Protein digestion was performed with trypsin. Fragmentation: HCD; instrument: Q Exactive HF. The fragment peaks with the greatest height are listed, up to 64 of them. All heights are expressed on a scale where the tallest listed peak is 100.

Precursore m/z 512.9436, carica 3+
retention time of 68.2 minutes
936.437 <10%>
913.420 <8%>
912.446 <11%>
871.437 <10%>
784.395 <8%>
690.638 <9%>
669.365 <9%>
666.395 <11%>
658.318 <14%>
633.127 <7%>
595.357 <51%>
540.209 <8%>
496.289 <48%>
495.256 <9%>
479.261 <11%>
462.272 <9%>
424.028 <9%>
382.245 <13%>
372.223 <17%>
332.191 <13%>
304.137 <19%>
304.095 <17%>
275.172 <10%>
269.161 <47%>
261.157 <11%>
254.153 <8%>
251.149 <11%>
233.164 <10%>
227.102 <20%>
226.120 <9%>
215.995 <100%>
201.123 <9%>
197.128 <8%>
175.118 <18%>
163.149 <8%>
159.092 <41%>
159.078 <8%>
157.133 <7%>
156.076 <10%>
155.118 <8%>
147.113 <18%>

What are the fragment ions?
- 159.092: imm(W)
- 251.149: y2-H2O
- 269.161: y2
- 382.245: b4
- 479.261: b5-NH3
- 496.289: b5
- 595.357: b6
- 666.395: b7
- 669.365: y5
- 784.395: y6
- 871.437: y7

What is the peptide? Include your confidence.
KPGVNVASDWTIHL 99%

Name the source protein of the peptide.
Neutral alpha-glucosidase AB (GANAB, F1N6Y1), residues 952 to 965.

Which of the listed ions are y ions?
y2, y5, y6 and y7.